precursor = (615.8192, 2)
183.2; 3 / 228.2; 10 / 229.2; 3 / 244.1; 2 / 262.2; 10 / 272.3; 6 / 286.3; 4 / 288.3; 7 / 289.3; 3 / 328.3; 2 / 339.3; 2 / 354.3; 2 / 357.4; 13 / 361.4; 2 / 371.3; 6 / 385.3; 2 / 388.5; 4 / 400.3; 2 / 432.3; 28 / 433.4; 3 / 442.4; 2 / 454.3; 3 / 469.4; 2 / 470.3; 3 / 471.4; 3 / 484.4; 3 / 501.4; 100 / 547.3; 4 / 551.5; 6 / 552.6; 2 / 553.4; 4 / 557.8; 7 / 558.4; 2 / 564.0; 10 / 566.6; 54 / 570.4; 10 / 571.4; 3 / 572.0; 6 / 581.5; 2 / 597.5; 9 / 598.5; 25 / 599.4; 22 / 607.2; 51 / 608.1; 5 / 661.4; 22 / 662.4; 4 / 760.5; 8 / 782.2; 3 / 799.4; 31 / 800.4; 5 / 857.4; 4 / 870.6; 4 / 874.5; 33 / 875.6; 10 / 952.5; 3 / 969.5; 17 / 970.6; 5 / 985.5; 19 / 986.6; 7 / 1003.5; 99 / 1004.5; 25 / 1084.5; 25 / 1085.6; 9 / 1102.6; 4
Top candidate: VKENVNDAVDK (99%)
Molecular formula: C51H87N15O20
Mass error: -1.1 ppm
Explained intensity: 66%
Cleavages seen: 10 of 10
Neutral mass: 1229.624 Da
Order not shown by the fragments: none
Fragment matches: 228.2: b2; 244.1: y2-H2O; 262.2: y2; 339.3: b3-H2O; 357.4: b3; 432.3: y4; 433.4: y4 isotope; 454.3: b4-NH3; 471.4: b4; 547.3: y5; 553.4: b5-NH3; 566.6: y10^2+; 570.4: b5; 571.4: b5 isotope; 607.2: p-H2O^2+; 661.4: y6; 662.4: y6 isotope; 760.5: y7; 799.4: b7; 800.4: b7 isotope; 857.4: y8-NH3; 870.6: b8; 874.5: y8; 875.6: y8 isotope; 952.5: b9-NH3; 969.5: b9; 970.6: b9 isotope; 985.5: y9-H2O; 1003.5: y9; 1004.5: y9 isotope; 1084.5: b10; 1085.6: b10 isotope

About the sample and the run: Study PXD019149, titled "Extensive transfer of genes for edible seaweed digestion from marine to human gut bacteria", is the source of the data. Species of origin: Bacteroides thetaiotaomicron. Cleaved with trypsin. Fragmentation by CID; spectra measured on LTQ Orbitrap Classic. Fragment masses are of low resolution, good to about 0.5 m/z.